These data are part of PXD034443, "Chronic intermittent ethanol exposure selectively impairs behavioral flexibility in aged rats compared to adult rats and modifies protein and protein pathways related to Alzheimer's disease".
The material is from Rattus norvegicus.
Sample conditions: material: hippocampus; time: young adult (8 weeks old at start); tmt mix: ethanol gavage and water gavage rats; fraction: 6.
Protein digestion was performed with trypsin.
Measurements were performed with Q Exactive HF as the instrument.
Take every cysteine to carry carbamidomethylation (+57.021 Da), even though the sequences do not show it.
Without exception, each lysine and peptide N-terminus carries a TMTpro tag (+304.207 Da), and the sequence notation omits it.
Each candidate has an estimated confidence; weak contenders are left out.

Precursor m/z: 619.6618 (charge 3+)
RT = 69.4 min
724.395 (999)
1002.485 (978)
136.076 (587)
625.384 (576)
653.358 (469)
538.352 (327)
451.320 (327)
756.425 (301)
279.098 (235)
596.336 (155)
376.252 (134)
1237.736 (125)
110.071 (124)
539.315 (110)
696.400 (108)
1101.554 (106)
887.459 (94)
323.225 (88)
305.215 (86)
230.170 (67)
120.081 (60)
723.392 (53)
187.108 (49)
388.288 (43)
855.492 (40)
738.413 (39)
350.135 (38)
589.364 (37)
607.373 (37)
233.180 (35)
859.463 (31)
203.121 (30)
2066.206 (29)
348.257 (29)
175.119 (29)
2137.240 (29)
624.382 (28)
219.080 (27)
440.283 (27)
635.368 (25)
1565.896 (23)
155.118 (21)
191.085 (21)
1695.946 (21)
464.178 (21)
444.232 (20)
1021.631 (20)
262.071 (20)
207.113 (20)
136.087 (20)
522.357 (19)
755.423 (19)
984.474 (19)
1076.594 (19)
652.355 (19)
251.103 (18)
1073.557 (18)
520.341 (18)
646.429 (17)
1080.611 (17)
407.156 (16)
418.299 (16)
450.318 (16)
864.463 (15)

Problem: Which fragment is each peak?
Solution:
* 136.076 = imm. Y
* 191.085 = MS-CO internal
* 219.080 = MS internal
* 251.103 = YD-CO internal
* 279.098 = YD internal
* 305.215 = cleaved tag
* 348.257 = a1
* 350.135 = AYD internal
* 376.252 = b1
* 407.156 = GAYD internal
* 451.320 = y1
* 520.341 = y2-H2O
* 538.352 = y2
* 539.315 = b2
* 596.336 = b3
* 607.373 = y3-H2O
* 625.384 = y3
* 653.358 = b4
* 696.400 = a5
* 724.395 = b5
* 738.413 = y4-H2O
* 756.425 = y4
* 855.492 = y5
* 859.463 = a6
* 887.459 = b6
* 984.474 = b7-H2O
* 1002.485 = b7
* 1073.557 = a8
* 1101.554 = b8

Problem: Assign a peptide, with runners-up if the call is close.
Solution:
* AYGGAYDVMSSK	99%

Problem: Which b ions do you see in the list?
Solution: b1, b2, b3, b4, b5, b6, b7 and b8.

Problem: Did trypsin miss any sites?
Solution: No missed sites.

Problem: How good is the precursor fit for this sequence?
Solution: By calculation the m/z is 619.6618, which means an error of 0.0 ppm.

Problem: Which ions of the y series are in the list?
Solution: y1, y2, y3, y4 and y5.